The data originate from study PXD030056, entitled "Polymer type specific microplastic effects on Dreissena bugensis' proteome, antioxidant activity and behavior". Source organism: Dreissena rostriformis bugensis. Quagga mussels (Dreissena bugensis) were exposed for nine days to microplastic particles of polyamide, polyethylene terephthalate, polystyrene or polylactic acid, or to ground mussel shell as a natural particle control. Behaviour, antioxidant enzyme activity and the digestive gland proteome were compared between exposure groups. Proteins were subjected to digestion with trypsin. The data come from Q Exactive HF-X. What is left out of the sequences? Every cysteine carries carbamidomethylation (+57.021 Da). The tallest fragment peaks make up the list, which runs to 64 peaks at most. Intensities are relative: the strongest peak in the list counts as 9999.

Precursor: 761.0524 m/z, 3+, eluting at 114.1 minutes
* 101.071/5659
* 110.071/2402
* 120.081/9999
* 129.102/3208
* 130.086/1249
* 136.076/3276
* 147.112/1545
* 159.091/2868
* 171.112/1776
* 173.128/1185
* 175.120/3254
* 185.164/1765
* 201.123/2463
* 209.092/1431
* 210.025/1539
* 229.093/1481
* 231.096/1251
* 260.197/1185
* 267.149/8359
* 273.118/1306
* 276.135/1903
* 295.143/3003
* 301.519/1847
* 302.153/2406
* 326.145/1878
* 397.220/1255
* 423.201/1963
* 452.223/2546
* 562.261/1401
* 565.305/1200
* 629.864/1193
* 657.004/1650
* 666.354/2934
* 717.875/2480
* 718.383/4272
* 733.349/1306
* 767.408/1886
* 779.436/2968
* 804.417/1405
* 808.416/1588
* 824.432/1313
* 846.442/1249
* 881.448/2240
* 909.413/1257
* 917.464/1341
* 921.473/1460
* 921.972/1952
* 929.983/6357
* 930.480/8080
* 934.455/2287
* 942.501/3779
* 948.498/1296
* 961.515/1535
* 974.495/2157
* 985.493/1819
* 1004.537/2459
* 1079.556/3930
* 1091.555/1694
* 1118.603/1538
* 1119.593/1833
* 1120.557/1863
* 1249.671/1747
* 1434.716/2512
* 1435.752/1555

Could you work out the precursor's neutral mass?
Computed: 2280.135 Da. Method: (m/z − 1.00728) × 3.

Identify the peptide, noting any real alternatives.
{"FFQPGGNVGQGLHYLTINYR": 0.99}

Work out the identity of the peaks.
101.071	Q immonium
110.071	H immonium
120.081	F immonium
136.076	Y immonium
171.112	internal GL
175.120	y1
229.093	internal GGN
267.149	a2
276.135	internal FQ
295.143	b2
326.145	internal PGGN
423.201	b3
452.223	y3
565.305	y4
666.354	y5
717.875	y12++
718.383	y12++ isotope
767.408	y13++
779.436	y6
824.432	y14++
881.448	y16++
921.473	y17-NH3++
921.972	y17-NH3++ isotope
929.983	y17++
930.480	y17++ isotope
942.501	y7
985.493	y18-NH3++
1079.556	y8
1249.671	y10

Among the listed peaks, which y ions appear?
y1, y3, y4, y5, y6, y7, y8, y10, y12, y13, y14, y16 and y17.

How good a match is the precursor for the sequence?
The mass error is -3.8 ppm, as the calculated m/z is 761.0553.

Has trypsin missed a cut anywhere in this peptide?
No missed sites.

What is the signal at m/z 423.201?
The peak at m/z 423.201 belongs to b3, i.e. the first 3 residues (FFQ), charge 1+.